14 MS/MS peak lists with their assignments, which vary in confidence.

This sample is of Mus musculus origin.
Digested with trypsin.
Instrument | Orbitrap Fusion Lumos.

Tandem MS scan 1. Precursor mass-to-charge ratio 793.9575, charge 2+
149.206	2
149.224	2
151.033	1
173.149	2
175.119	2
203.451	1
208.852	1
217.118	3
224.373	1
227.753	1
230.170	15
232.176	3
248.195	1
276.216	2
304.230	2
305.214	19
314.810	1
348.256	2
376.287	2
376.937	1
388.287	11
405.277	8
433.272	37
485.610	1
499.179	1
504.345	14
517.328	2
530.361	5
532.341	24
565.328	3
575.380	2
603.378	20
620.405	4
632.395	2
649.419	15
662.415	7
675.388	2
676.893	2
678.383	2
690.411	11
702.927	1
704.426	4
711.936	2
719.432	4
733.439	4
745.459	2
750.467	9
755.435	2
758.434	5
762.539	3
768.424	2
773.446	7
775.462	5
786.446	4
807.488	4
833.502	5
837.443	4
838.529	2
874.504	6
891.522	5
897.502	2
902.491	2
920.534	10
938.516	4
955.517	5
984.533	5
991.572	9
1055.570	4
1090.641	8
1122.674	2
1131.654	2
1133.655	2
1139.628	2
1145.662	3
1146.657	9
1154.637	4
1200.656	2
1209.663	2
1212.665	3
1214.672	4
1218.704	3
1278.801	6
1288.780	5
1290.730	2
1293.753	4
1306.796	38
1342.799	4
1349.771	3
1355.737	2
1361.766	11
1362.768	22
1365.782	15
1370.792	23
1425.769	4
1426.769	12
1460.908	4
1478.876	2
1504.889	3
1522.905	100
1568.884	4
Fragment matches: 1306.80 -> b7-CH4SO | 433.27 -> b1 | 532.34 -> b2 | 1370.79 -> b7 | 603.38 -> b3 | 305.21 -> whole tag | 649.42 -> y3 | 504.35 -> a2 | 690.41 -> b4 | 920.53 -> y6-CH4SO | 750.47 -> y4 | 991.57 -> y7-CH4SO | 1090.64 -> y8-CH4SO | 405.28 -> a1 | 662.42 -> a4 | 773.45 -> b5-CH4SO | 984.53 -> y6 | 833.50 -> y5-CH4SO | 733.44 -> y4-NH3 | 1055.57 -> y7 | 1342.80 -> a7 | 837.44 -> b5 | 1154.64 -> y8 | 217.12 -> y2 | 676.89 -> b7-H2O++ | 575.38 -> a3 | 632.40 -> y3-NH3 | 897.50 -> y5 | 768.42 -> int(SM[Oxidation]TK[TMTpro])
ID: [TMTpro]-QVASM[Oxidation]TK[TMTpro]PT
Estimated confidence: 0.99
Matched intensity: 45%
Measured neutral mass: 1585.900 Da
Order not shown by the fragments: P8-T9

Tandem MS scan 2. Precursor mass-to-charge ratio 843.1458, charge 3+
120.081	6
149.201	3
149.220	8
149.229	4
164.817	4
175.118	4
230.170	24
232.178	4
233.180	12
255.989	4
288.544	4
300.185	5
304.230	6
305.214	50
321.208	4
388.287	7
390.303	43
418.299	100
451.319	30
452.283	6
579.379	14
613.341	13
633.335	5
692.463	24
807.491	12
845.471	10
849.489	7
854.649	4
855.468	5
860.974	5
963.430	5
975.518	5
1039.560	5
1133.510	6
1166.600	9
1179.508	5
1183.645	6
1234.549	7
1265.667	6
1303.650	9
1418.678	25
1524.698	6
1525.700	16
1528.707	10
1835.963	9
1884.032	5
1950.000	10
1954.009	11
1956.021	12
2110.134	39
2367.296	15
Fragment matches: 418.30 -> b1 | 305.21 -> whole tag | 390.30 -> a1 | 2110.13 -> y13 | 451.32 -> y1 | 692.46 -> y3 | 579.38 -> y2 | 807.49 -> y4 | 845.47 -> int(PEGEK[TMTpro]) | 1835.96 -> b11 | 1166.60 -> y7 | 849.49 -> y9++ | 1265.67 -> y8 | 120.08 -> immonium F | 1884.03 -> y11 | 860.97 -> b10++ | 633.34 -> y8++
ID: [TMTpro]-IPEGEK[TMTpro]VD[Dehydrated]FDDIQK[TMTpro]
Estimated confidence: 0.50
Other possibilities: [TMTpro]-IPEGEK[TMTpro]VDFD[Dehydrated]DIQK[TMTpro] (confidence 0.40)
Measured neutral mass: 2526.416 Da

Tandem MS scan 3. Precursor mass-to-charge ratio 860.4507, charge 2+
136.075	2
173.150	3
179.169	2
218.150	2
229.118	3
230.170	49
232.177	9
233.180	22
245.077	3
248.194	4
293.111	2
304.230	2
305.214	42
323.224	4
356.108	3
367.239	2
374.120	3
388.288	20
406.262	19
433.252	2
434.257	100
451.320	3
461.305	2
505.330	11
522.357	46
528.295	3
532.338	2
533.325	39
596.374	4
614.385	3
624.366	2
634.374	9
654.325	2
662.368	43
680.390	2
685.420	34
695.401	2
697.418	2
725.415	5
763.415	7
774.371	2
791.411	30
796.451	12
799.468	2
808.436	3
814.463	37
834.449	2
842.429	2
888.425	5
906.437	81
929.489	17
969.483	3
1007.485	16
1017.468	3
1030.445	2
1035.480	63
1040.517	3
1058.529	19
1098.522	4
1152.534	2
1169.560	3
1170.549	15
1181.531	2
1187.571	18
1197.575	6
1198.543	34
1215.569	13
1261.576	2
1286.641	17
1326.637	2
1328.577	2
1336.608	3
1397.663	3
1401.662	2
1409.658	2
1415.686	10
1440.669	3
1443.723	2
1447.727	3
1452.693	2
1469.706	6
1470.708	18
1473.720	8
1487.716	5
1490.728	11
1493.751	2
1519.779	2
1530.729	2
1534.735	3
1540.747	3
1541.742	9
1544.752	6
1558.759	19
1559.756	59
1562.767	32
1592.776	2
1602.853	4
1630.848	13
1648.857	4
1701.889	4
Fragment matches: 434.26 -> b1 | 906.44 -> b5 | 1035.48 -> b6 | 522.36 -> y2 | 662.37 -> b3 | 305.21 -> whole tag | 533.33 -> b2 | 814.46 -> y4 | 685.42 -> y3 | 1198.54 -> b7 | 791.41 -> b4 | 1058.53 -> y6 | 406.26 -> a1 | 1187.57 -> y7 | 929.49 -> y5 | 1286.64 -> y8 | 1007.49 -> a6 | 1170.55 -> y7-NH3 | 1630.85 -> b8 | 796.45 -> y4-H2O | 505.33 -> a2 | 634.37 -> a3 | 763.42 -> a4 | 725.42 -> int(EYK[TMTpro]) | 888.43 -> b5-H2O | 596.37 -> int(YK[TMTpro]) | 1602.85 -> a8 | 1040.52 -> y6-H2O | 1169.56 -> y7-H2O | 356.11 -> int(EED-H2O) | 1017.47 -> b6-H2O | 245.08 -> int(ED) | 229.12 -> int(VE) | 374.12 -> int(EED) | 293.11 -> int(EY) | 136.08 -> immonium Y
ID: [TMTpro]-EVEEDEYK[TMTpro]A
Estimated confidence: 0.99
Matched intensity: 64%
Measured neutral mass: 1718.887 Da
Order not shown by the fragments: none

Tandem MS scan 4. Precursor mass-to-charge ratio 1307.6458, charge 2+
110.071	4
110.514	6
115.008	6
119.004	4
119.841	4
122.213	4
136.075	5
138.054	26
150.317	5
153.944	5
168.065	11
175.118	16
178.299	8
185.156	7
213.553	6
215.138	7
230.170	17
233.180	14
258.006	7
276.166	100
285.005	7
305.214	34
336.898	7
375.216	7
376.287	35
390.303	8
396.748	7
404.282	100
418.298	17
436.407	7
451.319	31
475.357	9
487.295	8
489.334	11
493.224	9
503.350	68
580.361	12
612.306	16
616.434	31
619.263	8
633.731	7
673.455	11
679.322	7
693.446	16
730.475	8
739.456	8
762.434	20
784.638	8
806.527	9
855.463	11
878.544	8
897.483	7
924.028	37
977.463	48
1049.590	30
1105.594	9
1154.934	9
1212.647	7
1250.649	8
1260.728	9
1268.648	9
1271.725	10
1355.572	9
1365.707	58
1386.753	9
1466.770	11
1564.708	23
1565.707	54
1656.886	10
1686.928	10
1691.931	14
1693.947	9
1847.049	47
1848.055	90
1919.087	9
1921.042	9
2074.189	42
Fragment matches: 276.17 -> y2 | 404.28 -> b1 | 503.35 -> b2 | 376.29 -> a1 | 305.21 -> whole tag | 616.43 -> b3 | 1049.59 -> b8 | 175.12 -> y1 | 673.46 -> b4 | 475.36 -> a2 | 730.48 -> b5 | 619.26 -> y6-NH3
ID: [+304.2071]-VVIGGFGDPLIC[+45.9877]DN[+0.9840]QVSTGDTR
Estimated confidence: 0.40
Other possibilities: [+304.2071]-VVIGGFGDPLIC[+45.9877]DNQVSTGDTR via the M+1 peak (confidence 0.20); [+304.2071]-VVIGGFGDPLIC[+45.9877]DNQ[+0.9840]VSTGDTR (confidence 0.15)
Measured neutral mass: 2613.277 Da

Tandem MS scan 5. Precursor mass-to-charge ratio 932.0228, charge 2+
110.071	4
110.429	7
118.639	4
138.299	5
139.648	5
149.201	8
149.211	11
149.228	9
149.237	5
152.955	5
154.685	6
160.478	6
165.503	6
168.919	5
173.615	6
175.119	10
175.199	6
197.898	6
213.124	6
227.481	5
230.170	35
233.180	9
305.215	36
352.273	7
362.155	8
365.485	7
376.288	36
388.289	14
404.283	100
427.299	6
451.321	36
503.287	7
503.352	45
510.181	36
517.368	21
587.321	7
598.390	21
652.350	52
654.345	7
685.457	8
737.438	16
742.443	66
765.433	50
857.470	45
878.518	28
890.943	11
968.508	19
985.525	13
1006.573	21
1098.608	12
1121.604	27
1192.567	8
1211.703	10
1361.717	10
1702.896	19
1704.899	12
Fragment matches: 404.28 -> b1 | 742.44 -> y4 | 652.35 -> b3 | 765.43 -> b4 | 503.35 -> b2 | 857.47 -> y5 | 451.32 -> y1 | 305.22 -> whole tag | 376.29 -> a1 | 878.52 -> b5 | 1121.60 -> b7 | 1006.57 -> b6 | 598.39 -> y2 | 968.51 -> y6-NH3 | 737.44 -> a4 | 985.53 -> y6 | 1098.61 -> y7 | 1211.70 -> y8 | 362.16 -> int(VC[+45.9877]L)
ID: [+304.2071]-VVC[+45.9877]LIQN[+0.9840]GSFK[+304.2071]
Estimated confidence: 0.90
Measured neutral mass: 1862.031 Da

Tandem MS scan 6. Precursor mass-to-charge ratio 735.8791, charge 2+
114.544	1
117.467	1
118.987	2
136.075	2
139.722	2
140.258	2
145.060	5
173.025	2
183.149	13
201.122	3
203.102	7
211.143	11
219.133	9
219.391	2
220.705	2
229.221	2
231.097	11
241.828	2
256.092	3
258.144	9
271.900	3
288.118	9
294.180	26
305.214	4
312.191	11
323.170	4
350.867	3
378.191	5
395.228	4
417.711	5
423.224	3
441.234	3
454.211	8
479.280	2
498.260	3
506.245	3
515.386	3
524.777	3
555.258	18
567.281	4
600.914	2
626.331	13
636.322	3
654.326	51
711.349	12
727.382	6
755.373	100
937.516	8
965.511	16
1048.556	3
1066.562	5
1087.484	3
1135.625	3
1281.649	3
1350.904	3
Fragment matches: 755.37 -> b4 | 654.33 -> b3 | 294.18 -> int(TPL-H2O) | 555.26 -> b2 | 965.51 -> b6 | 183.15 -> int(PL-CO) | 626.33 -> a3 | 211.14 -> int(PL) | 231.10 -> int(TE) | 312.19 -> int(TPL) | 219.13 -> y2 | 258.14 -> y3-H2O | 288.12 -> int(TEG) | 937.52 -> a6 | 454.21 -> b1 | 203.10 -> int(TE-CO) | 727.38 -> a4 | 145.06 -> int(GS) | 1066.56 -> b7 | 305.21 -> whole tag | 636.32 -> b3-H2O | 506.25 -> y5 | 1048.56 -> b7-H2O | 441.23 -> int(PLTE) | 201.12 -> y2-H2O
ID: [+304.2071]-C[+45.9877]TVTPLTEGSL
Estimated confidence: 0.90
Measured neutral mass: 1469.744 Da

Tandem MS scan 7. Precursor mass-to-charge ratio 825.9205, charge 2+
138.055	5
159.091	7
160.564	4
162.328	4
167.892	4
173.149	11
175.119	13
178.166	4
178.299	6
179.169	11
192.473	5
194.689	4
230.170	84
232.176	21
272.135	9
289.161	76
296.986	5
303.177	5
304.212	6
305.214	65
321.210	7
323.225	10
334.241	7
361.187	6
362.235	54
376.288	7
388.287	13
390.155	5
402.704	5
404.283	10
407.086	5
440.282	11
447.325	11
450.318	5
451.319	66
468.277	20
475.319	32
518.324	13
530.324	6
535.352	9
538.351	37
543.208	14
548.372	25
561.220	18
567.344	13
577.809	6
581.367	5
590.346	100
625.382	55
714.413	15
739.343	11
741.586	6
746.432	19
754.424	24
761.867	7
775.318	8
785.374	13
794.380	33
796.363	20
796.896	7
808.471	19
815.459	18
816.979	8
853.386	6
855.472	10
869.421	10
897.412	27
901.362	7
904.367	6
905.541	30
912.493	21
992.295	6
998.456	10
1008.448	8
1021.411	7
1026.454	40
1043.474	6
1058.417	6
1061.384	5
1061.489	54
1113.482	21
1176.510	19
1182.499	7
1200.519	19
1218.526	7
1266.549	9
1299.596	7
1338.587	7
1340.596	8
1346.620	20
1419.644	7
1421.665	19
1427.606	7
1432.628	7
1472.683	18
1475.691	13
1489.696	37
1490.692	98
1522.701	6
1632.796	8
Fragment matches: 590.35 -> b3 | 451.32 -> y1 | 305.21 -> whole tag | 625.38 -> y3 | 362.24 -> b1 | 1061.49 -> y7 | 1026.45 -> b7 | 538.35 -> y2 | 475.32 -> b2 | 897.41 -> b6 | 754.42 -> y4 | 1113.48 -> b8 | 912.49 -> y6 | 796.36 -> b5 | 1176.51 -> y8 | 1200.52 -> b9 | 739.34 -> b4 | 447.33 -> a2 | 998.46 -> a7 | 869.42 -> a6 | 855.47 -> y5 | 1008.45 -> b7-H2O | 334.24 -> a1 | 1182.50 -> b9-H2O | 1043.47 -> y7-H2O
ID: [+304.2071]-GLDC[+45.9877]GTESSK[+304.2071]
Estimated confidence: 0.90
Measured neutral mass: 1649.826 Da

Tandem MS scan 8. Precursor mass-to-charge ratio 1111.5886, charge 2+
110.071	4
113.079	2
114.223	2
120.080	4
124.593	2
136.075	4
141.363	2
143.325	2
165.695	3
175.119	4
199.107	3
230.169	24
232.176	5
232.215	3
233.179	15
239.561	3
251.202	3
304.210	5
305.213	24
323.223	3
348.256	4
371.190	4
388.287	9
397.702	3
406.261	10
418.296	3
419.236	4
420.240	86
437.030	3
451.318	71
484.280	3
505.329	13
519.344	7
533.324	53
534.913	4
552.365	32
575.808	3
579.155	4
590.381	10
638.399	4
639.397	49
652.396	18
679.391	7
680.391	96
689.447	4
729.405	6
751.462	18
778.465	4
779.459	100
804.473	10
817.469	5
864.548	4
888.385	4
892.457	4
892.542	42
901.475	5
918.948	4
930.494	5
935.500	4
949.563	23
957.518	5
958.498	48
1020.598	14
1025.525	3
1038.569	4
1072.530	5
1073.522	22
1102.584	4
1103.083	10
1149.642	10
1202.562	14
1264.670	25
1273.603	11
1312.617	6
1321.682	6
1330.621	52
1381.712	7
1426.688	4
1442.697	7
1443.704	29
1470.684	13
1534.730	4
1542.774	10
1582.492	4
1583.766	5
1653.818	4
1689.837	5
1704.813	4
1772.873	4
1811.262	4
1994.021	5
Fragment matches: 779.46 -> b4 | 680.39 -> b3 | 420.24 -> b1 | 451.32 -> y1 | 533.32 -> b2 | 1330.62 -> y10 | 639.40 -> y3 | 958.50 -> y6 | 892.54 -> b5 | 552.37 -> y2 | 1443.70 -> y11 | 1264.67 -> b9 | 305.21 -> whole tag | 949.56 -> b6 | 1073.52 -> y7 | 652.40 -> a3 | 751.46 -> a4 | 1202.56 -> y8 | 1020.60 -> b7 | 505.33 -> a2 | 1470.68 -> b11 | 1273.60 -> y9 | 1542.77 -> y12 | 1103.08 -> parent-H2O++ M+1 | 1149.64 -> b8 | 1442.70 -> a11 | 1312.62 -> y10-H2O | 1321.68 -> b10 | 1689.84 -> y13 | 901.48 -> y5 | 1583.77 -> b12 | 1102.58 -> parent-H2O++ | 864.55 -> a5 | 371.19 -> int(LGAE) | 120.08 -> immonium F | 1426.69 -> y11-NH3
ID: [+304.2071]-DIFVLGAEDGC[+45.9877]ISTK[+304.2071]
Estimated confidence: 0.90
Measured neutral mass: 2221.163 Da

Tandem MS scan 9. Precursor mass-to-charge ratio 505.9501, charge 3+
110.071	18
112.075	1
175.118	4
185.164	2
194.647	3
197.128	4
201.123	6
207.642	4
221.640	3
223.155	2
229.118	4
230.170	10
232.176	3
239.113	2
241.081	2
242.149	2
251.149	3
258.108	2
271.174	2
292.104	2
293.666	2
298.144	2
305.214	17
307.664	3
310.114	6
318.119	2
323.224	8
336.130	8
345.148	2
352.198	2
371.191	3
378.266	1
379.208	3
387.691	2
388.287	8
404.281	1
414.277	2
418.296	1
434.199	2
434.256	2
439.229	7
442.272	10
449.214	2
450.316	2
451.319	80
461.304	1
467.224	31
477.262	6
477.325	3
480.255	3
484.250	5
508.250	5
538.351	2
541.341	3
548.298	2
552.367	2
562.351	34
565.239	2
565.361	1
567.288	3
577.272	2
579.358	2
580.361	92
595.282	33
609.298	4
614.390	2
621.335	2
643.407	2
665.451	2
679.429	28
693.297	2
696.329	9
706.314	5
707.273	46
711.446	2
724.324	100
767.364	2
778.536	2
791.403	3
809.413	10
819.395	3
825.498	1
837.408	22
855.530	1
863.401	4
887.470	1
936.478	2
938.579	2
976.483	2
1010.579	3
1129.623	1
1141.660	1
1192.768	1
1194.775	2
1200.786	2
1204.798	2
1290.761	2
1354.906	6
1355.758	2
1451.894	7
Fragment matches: 724.32 -> b6 | 580.36 -> y2 | 451.32 -> y1 | 562.35 -> y2-H2O | 595.28 -> b5 | 467.22 -> b4 | 679.43 -> y3 | 837.41 -> b7 | 110.07 -> immonium H | 305.21 -> whole tag | 809.41 -> a7 | 696.33 -> a6 | 336.13 -> b3-H2O | 439.23 -> a4 | 201.12 -> int(VE-CO) | 706.31 -> b6-H2O | 508.25 -> int(HIQE) | 229.12 -> int(VE) | 567.29 -> a5 | 251.15 -> int(HI) | 371.19 -> int(IQE) | 379.21 -> int(HIQ) | 819.40 -> b7-H2O | 480.26 -> int(THIQ) | 239.11 -> int(TH) | 352.20 -> int(THI) | 298.14 -> b5++ | 242.15 -> int(IQ) | 223.16 -> int(HI-CO) | 936.48 -> b8 | 577.27 -> b5-H2O | 449.21 -> b4-H2O | 258.11 -> int(QE)
ID: DTHIQEIVEK[TMTpro]
Estimated confidence: 0.99
Matched intensity: 70%
Measured neutral mass: 1514.828 Da
Order not shown by the fragments: D1-I4

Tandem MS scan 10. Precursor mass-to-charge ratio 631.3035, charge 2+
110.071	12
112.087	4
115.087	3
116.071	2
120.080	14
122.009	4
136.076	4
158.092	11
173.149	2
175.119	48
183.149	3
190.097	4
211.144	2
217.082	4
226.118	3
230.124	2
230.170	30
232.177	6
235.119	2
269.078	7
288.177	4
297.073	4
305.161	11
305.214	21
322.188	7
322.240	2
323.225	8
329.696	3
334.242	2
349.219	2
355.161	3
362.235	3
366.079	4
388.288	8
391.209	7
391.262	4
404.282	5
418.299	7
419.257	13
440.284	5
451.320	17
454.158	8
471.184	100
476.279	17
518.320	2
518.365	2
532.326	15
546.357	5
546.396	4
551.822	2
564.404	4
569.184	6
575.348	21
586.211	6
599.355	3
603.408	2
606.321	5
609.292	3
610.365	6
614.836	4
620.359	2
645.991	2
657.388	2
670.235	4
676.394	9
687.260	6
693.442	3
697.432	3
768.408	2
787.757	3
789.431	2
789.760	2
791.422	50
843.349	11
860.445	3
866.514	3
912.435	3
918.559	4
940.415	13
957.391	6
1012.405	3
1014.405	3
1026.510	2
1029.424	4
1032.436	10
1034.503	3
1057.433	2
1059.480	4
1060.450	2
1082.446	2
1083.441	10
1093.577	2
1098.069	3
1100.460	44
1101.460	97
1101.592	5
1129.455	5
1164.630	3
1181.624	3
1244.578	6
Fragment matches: 471.18 -> y3 | 791.42 -> b5 | 175.12 -> y1 | 575.35 -> b3 | 305.21 -> whole tag | 476.28 -> b2 | 120.08 -> immonium F | 940.42 -> b6 | 419.26 -> b1 | 305.16 -> y2-NH3 | 158.09 -> y1-NH3 | 843.35 -> y7 | 676.39 -> b4 | 454.16 -> y3-NH3 | 269.08 -> int(C[+45.9877]F-CO) | 322.19 -> y2 | 569.18 -> y4-NH3 | 687.26 -> y5 | 586.21 -> y4 | 112.09 -> immonium R-NH3 | 217.08 -> int(TD) | 297.07 -> int(C[+45.9877]F) | 366.08 -> int(TDC[+45.9877]) | 391.26 -> a1 | 670.24 -> y5-NH3
ID: [+304.2071]-NGVTDC[+45.9877]FR
Estimated confidence: 0.90
Measured neutral mass: 1260.592 Da

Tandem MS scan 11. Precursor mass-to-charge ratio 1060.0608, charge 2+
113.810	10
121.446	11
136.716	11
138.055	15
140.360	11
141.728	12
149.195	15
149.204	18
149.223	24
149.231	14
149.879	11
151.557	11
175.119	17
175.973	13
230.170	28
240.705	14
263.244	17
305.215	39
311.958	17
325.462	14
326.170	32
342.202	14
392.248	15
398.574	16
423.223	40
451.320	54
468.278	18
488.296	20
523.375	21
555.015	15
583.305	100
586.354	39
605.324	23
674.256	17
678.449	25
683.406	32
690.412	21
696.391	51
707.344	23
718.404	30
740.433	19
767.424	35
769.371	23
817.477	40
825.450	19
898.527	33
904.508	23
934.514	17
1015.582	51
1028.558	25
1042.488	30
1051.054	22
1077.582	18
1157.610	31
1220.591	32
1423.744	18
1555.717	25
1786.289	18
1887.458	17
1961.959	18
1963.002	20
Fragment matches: 583.31 -> b2 | 451.32 -> y1 | 696.39 -> b3 | 305.22 -> whole tag | 767.42 -> b4 | 898.53 -> y5 | 1220.59 -> b9 | 1157.61 -> y8 | 678.45 -> y3 | 1051.05 -> parent-NH3++ | 468.28 -> b1
ID: [TMTpro]-YDIAGHSGDGYNIK[TMTpro] via the M+1 peak
Estimated confidence: 0.99
Matched intensity: 30%
Measured neutral mass: 2118.107 Da (M+1 peak)
Order not shown by the fragments: G5-H6, S7-D9, G10-Y11, N12-I13

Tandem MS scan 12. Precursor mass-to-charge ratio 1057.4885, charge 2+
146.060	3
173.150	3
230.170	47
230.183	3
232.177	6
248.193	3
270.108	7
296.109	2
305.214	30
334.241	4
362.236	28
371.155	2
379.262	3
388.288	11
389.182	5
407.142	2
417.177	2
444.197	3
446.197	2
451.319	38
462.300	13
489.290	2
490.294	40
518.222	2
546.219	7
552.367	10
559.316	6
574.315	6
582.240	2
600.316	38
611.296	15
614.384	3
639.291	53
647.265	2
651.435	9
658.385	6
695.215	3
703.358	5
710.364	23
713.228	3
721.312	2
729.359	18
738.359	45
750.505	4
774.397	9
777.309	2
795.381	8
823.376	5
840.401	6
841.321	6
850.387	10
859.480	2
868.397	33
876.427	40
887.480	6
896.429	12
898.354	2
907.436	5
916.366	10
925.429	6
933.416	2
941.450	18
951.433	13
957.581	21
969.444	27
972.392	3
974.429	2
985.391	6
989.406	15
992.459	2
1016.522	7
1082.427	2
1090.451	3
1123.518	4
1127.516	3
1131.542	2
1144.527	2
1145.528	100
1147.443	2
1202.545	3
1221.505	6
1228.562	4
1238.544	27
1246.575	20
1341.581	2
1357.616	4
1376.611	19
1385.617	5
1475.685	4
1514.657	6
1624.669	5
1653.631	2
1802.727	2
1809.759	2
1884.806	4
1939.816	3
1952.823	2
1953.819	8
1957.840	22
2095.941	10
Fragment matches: none
ID: not identified
Measured neutral mass: 2112.962 Da

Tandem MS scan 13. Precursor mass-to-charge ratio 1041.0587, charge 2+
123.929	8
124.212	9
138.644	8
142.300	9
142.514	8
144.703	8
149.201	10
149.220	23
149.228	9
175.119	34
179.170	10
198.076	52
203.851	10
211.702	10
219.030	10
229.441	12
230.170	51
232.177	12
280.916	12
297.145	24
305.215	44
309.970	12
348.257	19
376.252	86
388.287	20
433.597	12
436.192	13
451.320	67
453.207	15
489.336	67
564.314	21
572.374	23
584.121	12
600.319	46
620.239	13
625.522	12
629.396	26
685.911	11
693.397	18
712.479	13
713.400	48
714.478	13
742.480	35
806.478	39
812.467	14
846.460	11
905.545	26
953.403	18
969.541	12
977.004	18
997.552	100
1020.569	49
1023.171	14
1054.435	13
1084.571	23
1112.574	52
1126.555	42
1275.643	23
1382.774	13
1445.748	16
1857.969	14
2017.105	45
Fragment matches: 997.55 -> y6 | 376.25 -> b1 | 451.32 -> y1 | 489.34 -> b2 | 1112.57 -> y7 | 1020.57 -> b7-CH4SO | 713.40 -> y3 | 600.32 -> y2 | 305.22 -> whole tag | 806.48 -> b5 | 742.48 -> b5-CH4SO | 629.40 -> b4-CH4SO | 905.55 -> b6-CH4SO | 1084.57 -> b7 | 572.37 -> b3-CH4SO | 1275.64 -> y8 | 348.26 -> a1 | 693.40 -> b4 | 1445.75 -> y10 | 812.47 -> y4 | 969.54 -> b6
ID: [+304.2071]-ALM[+15.9949]GLYN[+0.9840]GQVLC[+45.9877]K[+304.2071]
Estimated confidence: 0.90
Measured neutral mass: 2080.103 Da

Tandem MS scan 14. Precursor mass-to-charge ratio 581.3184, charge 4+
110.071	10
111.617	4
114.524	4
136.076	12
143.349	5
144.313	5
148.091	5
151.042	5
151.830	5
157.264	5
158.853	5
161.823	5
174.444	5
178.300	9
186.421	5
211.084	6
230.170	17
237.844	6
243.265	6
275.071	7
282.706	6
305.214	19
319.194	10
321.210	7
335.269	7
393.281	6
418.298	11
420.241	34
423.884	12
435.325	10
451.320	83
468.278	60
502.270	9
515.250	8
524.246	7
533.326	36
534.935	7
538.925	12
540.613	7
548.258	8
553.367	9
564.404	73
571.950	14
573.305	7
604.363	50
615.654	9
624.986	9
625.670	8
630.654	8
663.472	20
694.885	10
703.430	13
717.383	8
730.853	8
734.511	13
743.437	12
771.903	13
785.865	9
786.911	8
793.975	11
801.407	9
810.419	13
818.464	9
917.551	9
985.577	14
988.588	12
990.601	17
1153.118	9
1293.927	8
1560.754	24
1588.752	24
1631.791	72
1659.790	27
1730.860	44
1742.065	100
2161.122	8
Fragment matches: 451.32 -> y1 | 564.40 -> y2 | 1631.79 -> a13 | 604.36 -> b3 | 533.33 -> b2 | 420.24 -> b1 | 1659.79 -> b13 | 1560.75 -> a12 | 1588.75 -> b12 | 663.47 -> y3 | 305.21 -> whole tag | 734.51 -> y4 | 810.42 -> y12++ | 703.43 -> b4 | 136.08 -> immonium Y | 801.41 -> y12-H2O++ | 282.71 -> y2++
ID: [TMTpro]-DLAVDSASPVYQAVIK[TMTpro] + a calcium ion in place of two protons (+37.947 Da) (site open)
Estimated confidence: 0.90
Measured neutral mass: 2321.244 Da